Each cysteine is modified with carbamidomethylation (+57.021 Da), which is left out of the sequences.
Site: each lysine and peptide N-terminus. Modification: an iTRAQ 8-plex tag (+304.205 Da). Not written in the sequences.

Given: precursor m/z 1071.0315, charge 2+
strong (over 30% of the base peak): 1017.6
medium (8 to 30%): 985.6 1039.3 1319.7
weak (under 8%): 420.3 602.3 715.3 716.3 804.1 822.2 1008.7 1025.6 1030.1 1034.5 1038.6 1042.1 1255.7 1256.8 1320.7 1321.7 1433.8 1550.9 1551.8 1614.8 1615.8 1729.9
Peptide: DCLIPM(+31.99)GITSENVAER [30%] / something unlisted [70%]
Measured neutral mass: 2140.048 Da
Fragment ions: 420.3 b(1) | 1038.6 a(6) | 1319.7 b(9)-H2O | 1320.7 b(9)-H2O isotope

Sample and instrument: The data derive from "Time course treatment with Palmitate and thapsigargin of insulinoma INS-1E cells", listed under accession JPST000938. The sample material stems from Rattus rattus. Conditions of this sample: material: INS-1E insulinoma cells; strain: INS-1E. The digesting enzyme was trypsin. The measurements used LTQ Orbitrap Velos as the mass spectrometer and CID for fragmentation. Fragment masses are of low resolution, good to about 0.5 m/z.